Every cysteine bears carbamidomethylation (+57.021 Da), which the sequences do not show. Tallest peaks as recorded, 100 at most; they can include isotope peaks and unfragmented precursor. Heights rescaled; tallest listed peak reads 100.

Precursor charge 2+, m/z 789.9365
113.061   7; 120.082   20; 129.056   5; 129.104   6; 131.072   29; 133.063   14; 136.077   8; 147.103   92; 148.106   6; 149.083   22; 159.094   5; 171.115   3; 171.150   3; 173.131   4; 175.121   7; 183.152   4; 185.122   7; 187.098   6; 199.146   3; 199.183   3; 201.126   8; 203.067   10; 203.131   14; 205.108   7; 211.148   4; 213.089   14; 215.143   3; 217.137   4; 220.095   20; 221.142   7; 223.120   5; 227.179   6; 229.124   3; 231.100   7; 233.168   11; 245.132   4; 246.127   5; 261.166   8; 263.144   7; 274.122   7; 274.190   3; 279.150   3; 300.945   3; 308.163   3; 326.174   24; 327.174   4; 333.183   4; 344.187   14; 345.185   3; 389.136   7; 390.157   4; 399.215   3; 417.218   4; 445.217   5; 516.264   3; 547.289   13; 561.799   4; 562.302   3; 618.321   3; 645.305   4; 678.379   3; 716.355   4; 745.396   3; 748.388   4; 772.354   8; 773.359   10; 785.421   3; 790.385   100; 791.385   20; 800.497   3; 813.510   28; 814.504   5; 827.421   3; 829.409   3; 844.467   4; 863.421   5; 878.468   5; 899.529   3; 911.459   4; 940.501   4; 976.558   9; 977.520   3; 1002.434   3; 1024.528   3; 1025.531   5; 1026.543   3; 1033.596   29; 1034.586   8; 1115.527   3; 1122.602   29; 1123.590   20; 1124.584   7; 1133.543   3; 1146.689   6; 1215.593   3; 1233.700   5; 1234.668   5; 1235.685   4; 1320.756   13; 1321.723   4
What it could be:
1) ETLLPFAEAEAFLK, probability 99%
Modifications: none
Formula: C75H115N15O22
Calculated monoisotopic mass: 1577.8341 Da
Matched intensity: 16%
Bonds covered: 6 of 13
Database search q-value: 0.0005
Protein: MAP7 domain-containing protein 1 (MAP7D1, Q3KQU3)
Protein positions: 815-828
Protein's organism: Homo sapiens
What each peak is: 678.379 = y_6 | 878.468 = y_8 | 1025.531 = y_9 | 1122.602 = y_10 | 561.799 = y_10^2+ | 231.100 = b_2 | 344.187 = b_3 | 129.104 = y_1-18 | 213.089 = b_2-18 | 326.174 = b_3-18 | 120.082 = F immonium | 327.174 = b_3-18 M+1 | 562.302 = y_10^2+ M+1 | 1026.543 = y_9 M+1

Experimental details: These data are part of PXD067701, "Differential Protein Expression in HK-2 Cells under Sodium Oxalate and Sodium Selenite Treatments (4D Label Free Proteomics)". The material is from Homo sapiens. Conditions of this sample: strain: HK-2; material: cells. Proteins were cut into peptides with trypsin. Recorded with HCD fragmentation (instrument: Q Exactive).